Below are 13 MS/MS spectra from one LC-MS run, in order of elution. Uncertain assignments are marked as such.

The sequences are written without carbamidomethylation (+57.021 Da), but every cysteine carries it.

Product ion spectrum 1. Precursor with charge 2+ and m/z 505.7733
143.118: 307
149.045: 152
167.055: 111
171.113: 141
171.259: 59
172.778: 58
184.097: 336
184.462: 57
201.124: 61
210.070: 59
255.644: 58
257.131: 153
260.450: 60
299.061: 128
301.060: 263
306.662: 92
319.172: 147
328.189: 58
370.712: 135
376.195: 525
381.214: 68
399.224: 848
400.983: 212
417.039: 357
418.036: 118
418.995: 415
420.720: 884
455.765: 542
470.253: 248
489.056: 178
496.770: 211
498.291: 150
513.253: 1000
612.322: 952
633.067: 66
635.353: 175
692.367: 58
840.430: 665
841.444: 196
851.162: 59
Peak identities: 319.17 -> y3 +GSR, 376.20 -> y4 +G, 513.25 -> y5 +H, 257.13 -> y5++, 612.32 -> y6 +V, 306.66 -> y6++, 840.43 -> y7 +K[Succinyl], 420.72 -> y7++, 470.25 -> y8++ +V, 171.11 -> b2 +AV, 399.22 -> b3 +K[Succinyl], 498.29 -> b4 +V, 635.35 -> b5 +H, 692.37 -> b6 +G, 381.21 -> b3-H2O, 143.12 -> a2, 496.77 -> precursor-H2O++, 328.19 -> int(VK[Succinyl])
ID: AVK[Succinyl]VHGGSR
Certainty: 0.90
Mass error: +1.5 ppm
Backbone bonds with an ion: 6 of 8
Source protein: Cytochrome b-c1 complex subunit 2, mitochondrial (QCR2, P07257)
Residues: 32-40
Specificity: one end was not made by the enzyme
Order not shown by the fragments: G7-R9

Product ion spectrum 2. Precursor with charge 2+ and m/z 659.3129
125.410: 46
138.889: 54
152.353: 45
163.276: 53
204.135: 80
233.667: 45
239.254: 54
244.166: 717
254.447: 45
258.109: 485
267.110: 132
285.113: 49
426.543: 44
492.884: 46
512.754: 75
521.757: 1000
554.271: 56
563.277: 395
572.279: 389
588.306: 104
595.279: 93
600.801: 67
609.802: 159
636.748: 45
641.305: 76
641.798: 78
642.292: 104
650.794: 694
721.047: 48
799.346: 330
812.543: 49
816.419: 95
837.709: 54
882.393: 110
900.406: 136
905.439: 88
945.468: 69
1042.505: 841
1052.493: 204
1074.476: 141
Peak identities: 244.17 -> y2 +PK, 588.31 -> y5 +QTD, 816.42 -> y6 +K[Succinyl], 945.47 -> y7 +E, 1042.51 -> y8 +P, 521.76 -> y8++, 572.28 -> y9++ +T, 1074.48 -> b9, 512.75 -> y8-H2O++, 563.28 -> y9-H2O++, 258.11 -> b3-H2O, 650.79 -> precursor-NH3++
ID: SSTPEK[Succinyl]QTDPK
Certainty: 0.90
Mass error: +1.3 ppm
Backbone bonds with an ion: 6 of 10
Source protein: ATP synthase subunit 4, mitochondrial (ATP4, P05626)
Residues: 37-47
Specificity: one end was not made by the enzyme
Order not shown by the fragments: Q7-D9, P10-K11

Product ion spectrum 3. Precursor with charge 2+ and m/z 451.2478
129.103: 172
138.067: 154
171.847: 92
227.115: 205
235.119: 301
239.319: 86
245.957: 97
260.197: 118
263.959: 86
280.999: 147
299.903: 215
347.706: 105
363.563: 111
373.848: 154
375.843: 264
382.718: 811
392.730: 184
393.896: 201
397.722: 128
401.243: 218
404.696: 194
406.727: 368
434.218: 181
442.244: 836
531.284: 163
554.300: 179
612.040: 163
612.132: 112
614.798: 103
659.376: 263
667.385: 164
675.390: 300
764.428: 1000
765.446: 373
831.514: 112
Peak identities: 227.12 -> y2 +HA, 554.30 -> y4 +VK[Succinyl], 667.39 -> y5 +L, 764.43 -> y6 +P, 382.72 -> y6++, 235.12 -> b2 +HP, 675.39 -> b5 +LVK[Succinyl], 406.73 -> b6++ +H, 397.72 -> b6-H2O++, 442.24 -> precursor-H2O++
ID: HPLVK[Succinyl]HA
Certainty: 0.90
Mass error: -0.8 ppm
Backbone bonds with an ion: 5 of 6
Source protein: Alpha-ketoglutarate dehydrogenase subunit 4, mitochondrial (YMR31, P19955)
Residues: 24-30
Specificity: one end was not made by the enzyme
Order not shown by the fragments: V4-K5

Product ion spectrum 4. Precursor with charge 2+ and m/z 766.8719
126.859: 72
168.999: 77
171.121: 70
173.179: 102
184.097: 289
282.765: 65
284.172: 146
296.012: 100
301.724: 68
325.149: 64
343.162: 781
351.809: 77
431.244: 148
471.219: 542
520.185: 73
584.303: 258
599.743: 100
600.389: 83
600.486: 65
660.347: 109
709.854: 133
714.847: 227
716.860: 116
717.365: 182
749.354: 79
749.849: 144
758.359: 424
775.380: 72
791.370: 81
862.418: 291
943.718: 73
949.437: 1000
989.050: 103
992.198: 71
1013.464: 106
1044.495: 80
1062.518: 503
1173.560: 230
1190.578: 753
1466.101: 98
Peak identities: 284.17 -> y2 +HK, 431.24 -> y3 +F, 660.35 -> y5 +TQ, 775.38 -> y6 +D, 862.42 -> y7 +S, 949.44 -> y8 +S, 1062.52 -> y9 +I, 1190.58 -> y10 +Q, 709.85 -> y11++ +K[Succinyl], 343.16 -> b2 +NK[Succinyl], 471.22 -> b3 +Q, 584.30 -> b4 +I, 758.36 -> b6 +SS, 1044.50 -> y9-H2O, 1173.56 -> y10-NH3, 325.15 -> b2-H2O
ID: NK[Succinyl]QISSDTQFHK
Certainty: 0.90
Mass error: +1.7 ppm
Backbone bonds with an ion: 9 of 11
Source protein: Acyl carrier protein, mitochondrial (ACP1, P32463)
Residues: 65-76
Specificity: one end was not made by the enzyme
Order not shown by the fragments: T8-Q9, H11-K12

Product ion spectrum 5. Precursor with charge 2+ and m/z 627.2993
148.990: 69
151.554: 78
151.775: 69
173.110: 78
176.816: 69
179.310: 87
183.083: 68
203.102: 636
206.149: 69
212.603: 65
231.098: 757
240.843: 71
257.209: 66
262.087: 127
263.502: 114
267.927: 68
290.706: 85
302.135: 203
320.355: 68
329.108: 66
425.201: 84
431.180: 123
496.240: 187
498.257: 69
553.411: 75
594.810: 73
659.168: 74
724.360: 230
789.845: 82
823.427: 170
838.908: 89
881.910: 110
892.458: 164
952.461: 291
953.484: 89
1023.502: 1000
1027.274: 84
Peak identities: 425.20 -> y3 +YDK, 496.24 -> y4 +A, 724.36 -> y5 +K[Succinyl], 823.43 -> y6 +V, 952.46 -> y7 +E, 1023.50 -> y8 +A, 231.10 -> b2 +TE, 302.14 -> b3 +A, 431.18 -> b4 +E, 203.10 -> a2
ID: TEAEVK[Succinyl]AYDK
Certainty: 0.90
Mass error: +1.4 ppm
Backbone bonds with an ion: 6 of 9
Source protein: Pyruvate dehydrogenase E1 component subunit alpha, mitochondrial (PDA1, P16387)
Residues: 351-360
Specificity: one end was not made by the enzyme
Order not shown by the fragments: T1-E2, Y8-K10

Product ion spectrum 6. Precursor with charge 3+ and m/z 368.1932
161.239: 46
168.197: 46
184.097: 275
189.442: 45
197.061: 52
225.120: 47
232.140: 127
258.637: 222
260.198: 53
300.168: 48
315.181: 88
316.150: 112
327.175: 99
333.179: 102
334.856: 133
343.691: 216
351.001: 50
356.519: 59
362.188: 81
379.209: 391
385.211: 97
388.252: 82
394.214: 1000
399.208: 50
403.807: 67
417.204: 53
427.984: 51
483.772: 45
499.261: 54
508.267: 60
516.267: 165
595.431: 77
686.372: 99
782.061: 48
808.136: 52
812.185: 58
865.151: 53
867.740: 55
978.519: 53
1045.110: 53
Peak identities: 232.14 -> y2 +GR, 379.21 -> y3 +F, 516.27 -> y4 +H, 258.64 -> y4++, 315.18 -> y5++ +L, 686.37 -> y6 +G, 343.69 -> y6++, 394.21 -> y7++ +T, 508.27 -> y8++ +K[Succinyl], 316.15 -> b2 +SK[Succinyl], 385.21 -> y7-H2O++, 499.26 -> y8-H2O++, 362.19 -> precursor-H2O+++
ID: SK[Succinyl]TGLHFGR
Certainty: 0.90
Mass error: +1.0 ppm
Backbone bonds with an ion: 7 of 8
Source protein: Cytochrome b-c1 complex subunit 10, mitochondrial (QCR10, P37299)
Residues: 9-17
Specificity: one end was not made by the enzyme
Order not shown by the fragments: G8-R9

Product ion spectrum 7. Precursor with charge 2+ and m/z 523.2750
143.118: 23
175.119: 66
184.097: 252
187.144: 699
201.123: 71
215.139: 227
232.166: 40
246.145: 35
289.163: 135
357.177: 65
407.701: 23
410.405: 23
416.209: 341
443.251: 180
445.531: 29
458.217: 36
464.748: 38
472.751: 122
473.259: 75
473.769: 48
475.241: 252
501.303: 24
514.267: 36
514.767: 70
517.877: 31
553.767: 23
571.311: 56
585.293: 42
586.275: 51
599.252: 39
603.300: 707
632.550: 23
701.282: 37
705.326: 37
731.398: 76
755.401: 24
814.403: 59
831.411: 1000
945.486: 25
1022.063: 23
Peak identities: 175.12 -> y1 +R, 289.16 -> y2 +N, 475.24 -> y3 +W, 603.30 -> y4 +Q, 831.41 -> y5 +K[Succinyl], 416.21 -> y5++, 472.75 -> y6++ +L, 215.14 -> b2 +TL, 443.25 -> b3 +K[Succinyl], 571.31 -> b4 +Q, 458.22 -> y3-NH3, 585.29 -> y4-H2O, 586.28 -> y4-NH3, 407.70 -> y5-NH3++, 187.14 -> a2, 514.27 -> precursor-H2O++, 514.77 -> precursor-NH3++, 357.18 -> int(K[Succinyl]Q)
ID: TLK[Succinyl]QWNR
Certainty: 0.90
Mass error: +0.2 ppm
Backbone bonds with an ion: 6 of 6
Source protein: Cytochrome b-c1 complex subunit 1, mitochondrial (COR1, P07256)
Residues: 347-353
Specificity: one end was not made by the enzyme
Order not shown by the fragments: none

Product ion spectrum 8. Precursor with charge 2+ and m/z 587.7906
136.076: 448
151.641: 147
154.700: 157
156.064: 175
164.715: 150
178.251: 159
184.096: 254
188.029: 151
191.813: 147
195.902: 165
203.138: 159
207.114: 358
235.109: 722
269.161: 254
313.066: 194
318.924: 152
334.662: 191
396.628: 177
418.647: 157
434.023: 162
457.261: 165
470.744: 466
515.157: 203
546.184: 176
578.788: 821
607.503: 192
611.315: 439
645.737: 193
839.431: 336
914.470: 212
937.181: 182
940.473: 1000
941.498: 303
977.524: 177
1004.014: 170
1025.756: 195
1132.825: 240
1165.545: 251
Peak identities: 269.16 -> y2 +HL, 611.32 -> y6, 839.43 -> y7 +K[Succinyl], 940.47 -> y8 +T, 470.74 -> y8++, 235.11 -> b2 +YA, 207.11 -> a2, 578.79 -> precursor-H2O++, 136.08 -> imm(Y)
ID: YATK[Succinyl]DGVAHL
Certainty: 0.40
Runners-up: something unlisted (prob. 0.60)

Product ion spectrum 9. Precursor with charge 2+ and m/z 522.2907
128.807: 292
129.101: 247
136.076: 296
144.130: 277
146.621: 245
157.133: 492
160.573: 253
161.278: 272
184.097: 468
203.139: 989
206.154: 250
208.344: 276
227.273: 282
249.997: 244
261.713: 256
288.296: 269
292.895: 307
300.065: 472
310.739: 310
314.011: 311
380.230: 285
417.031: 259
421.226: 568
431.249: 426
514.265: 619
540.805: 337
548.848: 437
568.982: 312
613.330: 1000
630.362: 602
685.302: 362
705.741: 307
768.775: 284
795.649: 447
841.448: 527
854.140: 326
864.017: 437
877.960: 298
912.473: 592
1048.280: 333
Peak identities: 203.14 -> y2 +AL, 431.25 -> y3 +K[Succinyl], 514.27 -> b6, 613.33 -> b7 +V, 841.45 -> b8 +K[Succinyl], 421.23 -> b8++, 912.47 -> b9 +A, 129.10 -> a2
ID: VGSAAQVK[Succinyl]AL
Certainty: 0.40
Runners-up: something unlisted (prob. 0.60)

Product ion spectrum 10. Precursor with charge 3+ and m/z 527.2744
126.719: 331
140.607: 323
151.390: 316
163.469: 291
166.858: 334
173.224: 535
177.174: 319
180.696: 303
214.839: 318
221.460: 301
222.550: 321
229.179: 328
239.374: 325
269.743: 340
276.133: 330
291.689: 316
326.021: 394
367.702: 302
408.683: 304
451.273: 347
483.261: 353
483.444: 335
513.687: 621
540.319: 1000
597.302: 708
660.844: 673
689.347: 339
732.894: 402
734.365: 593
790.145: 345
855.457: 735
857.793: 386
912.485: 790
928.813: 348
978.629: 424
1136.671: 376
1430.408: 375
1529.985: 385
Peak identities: 540.32 -> y5, 855.46 -> y7 +SK[Succinyl], 912.49 -> y8 +G, 597.30 -> b7, 689.35 -> b14++, 483.26 -> y9-H2O++, 451.27 -> int(SLHL)
ID: NPSGAVAAGSK[Succinyl]SLHLA
Certainty: 0.40
Runners-up: something unlisted (prob. 0.60)

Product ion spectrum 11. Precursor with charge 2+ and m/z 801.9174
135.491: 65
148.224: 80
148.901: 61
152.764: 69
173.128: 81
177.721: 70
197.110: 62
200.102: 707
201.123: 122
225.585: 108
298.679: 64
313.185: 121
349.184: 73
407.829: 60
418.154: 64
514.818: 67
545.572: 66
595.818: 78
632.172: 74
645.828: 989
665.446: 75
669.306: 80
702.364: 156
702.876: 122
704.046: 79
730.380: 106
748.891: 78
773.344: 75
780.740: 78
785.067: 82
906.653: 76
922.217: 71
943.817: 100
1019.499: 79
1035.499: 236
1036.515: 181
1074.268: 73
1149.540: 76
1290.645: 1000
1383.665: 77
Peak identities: -
ID: not identified

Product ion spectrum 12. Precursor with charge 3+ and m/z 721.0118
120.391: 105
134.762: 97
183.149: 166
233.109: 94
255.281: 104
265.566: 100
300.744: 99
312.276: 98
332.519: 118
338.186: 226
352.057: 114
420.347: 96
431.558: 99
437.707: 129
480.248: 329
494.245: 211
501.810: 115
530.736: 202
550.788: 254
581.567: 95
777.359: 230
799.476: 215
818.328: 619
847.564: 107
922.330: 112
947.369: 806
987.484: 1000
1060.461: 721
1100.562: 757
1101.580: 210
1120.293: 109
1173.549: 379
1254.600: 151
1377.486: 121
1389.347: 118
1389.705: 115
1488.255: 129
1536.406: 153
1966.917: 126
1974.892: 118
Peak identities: 338.19 -> y2 +YR, 818.33 -> y6, 947.37 -> y7 +E, 1060.46 -> y8 +I, 530.74 -> y8++, 1173.55 -> y9 +I, 777.36 -> b6, 437.71 -> b7++ +P, 987.48 -> b8 +I, 494.25 -> b8++, 1100.56 -> b9 +I, 550.79 -> b9++
ID: K[Succinyl]GTM[Oxidation]KDPIIIESYDDYR via the M+1 peak
Certainty: 0.50
Runners-up: KGTM[Oxidation]K[Succinyl]DPIIIESYDDYR via the M+1 peak (prob. 0.25); something unlisted (prob. 0.25)
Positional isomers that this scan does not fully resolve.

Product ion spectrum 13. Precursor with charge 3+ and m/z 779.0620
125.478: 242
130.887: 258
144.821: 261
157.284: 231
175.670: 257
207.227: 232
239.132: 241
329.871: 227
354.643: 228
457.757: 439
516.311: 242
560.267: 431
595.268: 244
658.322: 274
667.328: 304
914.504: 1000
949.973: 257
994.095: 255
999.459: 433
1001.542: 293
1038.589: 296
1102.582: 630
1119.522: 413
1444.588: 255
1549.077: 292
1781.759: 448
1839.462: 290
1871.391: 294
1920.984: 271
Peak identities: 914.50 -> y8, 457.76 -> y8++, 1001.54 -> y9 +S, 1102.58 -> y10 +T, 1119.52 -> b9, 560.27 -> b9++, 667.33 -> b11++ +IT, 1038.59 -> y10-CH4SO, 658.32 -> b11-H2O++
ID: EGFSHLYK[Succinyl]GITSPILM[Oxidation]EAPK via the M+1 peak
Certainty: 0.40
Runners-up: something unlisted (prob. 0.60)

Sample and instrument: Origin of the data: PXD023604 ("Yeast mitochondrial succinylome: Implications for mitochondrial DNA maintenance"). Source species: Saccharomyces cerevisiae. Sample details: material: mitochondria (mitoplasts); genotype: wild type; extract: anti-succinyllysine enrichment. The protein sample was treated with trypsin for digestion. Recorded with HCD fragmentation (instrument: LTQ Orbitrap Elite).